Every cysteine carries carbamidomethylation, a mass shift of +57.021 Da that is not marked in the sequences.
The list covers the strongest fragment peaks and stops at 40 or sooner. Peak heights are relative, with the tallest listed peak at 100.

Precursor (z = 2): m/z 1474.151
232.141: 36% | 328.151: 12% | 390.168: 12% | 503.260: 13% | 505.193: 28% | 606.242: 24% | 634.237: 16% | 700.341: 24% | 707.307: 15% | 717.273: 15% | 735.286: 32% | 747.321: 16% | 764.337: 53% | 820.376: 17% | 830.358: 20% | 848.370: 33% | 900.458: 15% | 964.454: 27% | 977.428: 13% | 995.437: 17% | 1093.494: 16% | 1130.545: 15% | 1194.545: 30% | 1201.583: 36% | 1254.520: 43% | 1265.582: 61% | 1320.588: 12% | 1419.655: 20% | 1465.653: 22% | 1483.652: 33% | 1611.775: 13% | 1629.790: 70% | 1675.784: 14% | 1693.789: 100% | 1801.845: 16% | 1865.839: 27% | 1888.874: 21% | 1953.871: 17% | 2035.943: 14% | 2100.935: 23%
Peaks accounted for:
m/z 232.141: y2+
m/z 328.151: b3+
m/z 390.168: int. PEY
m/z 503.260: y5+
m/z 505.193: int. PEYD
m/z 606.242: b5+
m/z 634.237: int. PEYDE
m/z 700.341: y8-CH4SO+
m/z 717.273: b6-H2O+
m/z 735.286: b6+
m/z 747.321: int. PEYDEL
m/z 764.337: y8+
m/z 820.376: a7+
m/z 830.358: b7-H2O+
m/z 848.370: b7+
m/z 900.458: y10-CH4SO+
m/z 964.454: y10+
m/z 977.428: b8-H2O+
m/z 995.437: b8+
m/z 1093.494: y11+
m/z 1130.545: y12-CH4SO+
m/z 1194.545: y12+
m/z 1201.583: y13-CH4SO+
m/z 1254.520: b11+
m/z 1265.582: y13+
m/z 1419.655: y14-CH4SO+
m/z 1465.653: prec-NH3++
m/z 1483.652: y14+
m/z 1629.790: y16-CH4SO+
m/z 1675.784: y16-H2O+
m/z 1693.789: y16+
m/z 1801.845: y18-CH4SO+
m/z 1865.839: y18+
m/z 1888.874: y19-CH4SO+
m/z 2035.943: y20-CH4SO+
Putative IDs:
- TPEYDELFSGDPIW(diox)ATESIGGM(ox)GVDGR [0.90]
Theoretical neutral mass: 2946.2865 Da
Neutral mass: 2946.287 Da
Order taken from the database: T1-E3, Y4-D5, G10-D11, P12-I13, S18-I19, G20-M22, G23-D25, G26-R27

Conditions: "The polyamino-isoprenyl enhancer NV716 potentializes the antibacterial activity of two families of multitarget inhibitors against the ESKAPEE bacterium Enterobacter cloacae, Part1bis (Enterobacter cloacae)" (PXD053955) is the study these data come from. The sample under study is from Enterobacter cloacae. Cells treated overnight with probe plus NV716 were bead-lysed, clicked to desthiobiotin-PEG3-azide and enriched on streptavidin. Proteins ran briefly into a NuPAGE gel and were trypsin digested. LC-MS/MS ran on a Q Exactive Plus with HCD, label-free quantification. Conditions of this sample: strain: ATCC 23355; material: cell lysate; extract: streptavidin enrichment of click-labelled proteins. enzyme=trypsin. The measurements were made on Q Exactive Plus. Fragment m/z values are singly charged equivalents where a charge could be assigned, and as recorded otherwise.